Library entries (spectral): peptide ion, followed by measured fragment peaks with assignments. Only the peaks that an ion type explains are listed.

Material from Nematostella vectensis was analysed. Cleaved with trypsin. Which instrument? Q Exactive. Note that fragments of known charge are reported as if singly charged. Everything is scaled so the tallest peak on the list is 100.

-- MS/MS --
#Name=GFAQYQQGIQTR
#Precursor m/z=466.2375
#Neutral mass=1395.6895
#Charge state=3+
Peak m/z	I(rel)	label
101.071	28	imm(Q)
120.081	75	imm(F)
136.076	47	imm(Y)
158.092	3	y1-NH3
175.119	17	y1
177.102	100	a2
200.103	30	internal-AQ
205.097	47	b2
276.134	16	b3
276.166	17	y2
292.128	18	internal-QY
342.692	8	y6-H2O²⁺
363.166	3	internal-AQY
386.214	3	y3-H2O
387.198	12	y3-NH3
404.228	57	y3
420.186	4	internal-QYQ
517.308	18	y4
567.252	3	b5
574.332	82	y5
684.376	3	y6-H2O
685.360	20	y6-NH3
702.388	41	y6
812.432	10	y7-H2O
813.421	6	y7-NH3
830.444	7	y7
993.508	12	y8
Confidence: near certain, 99%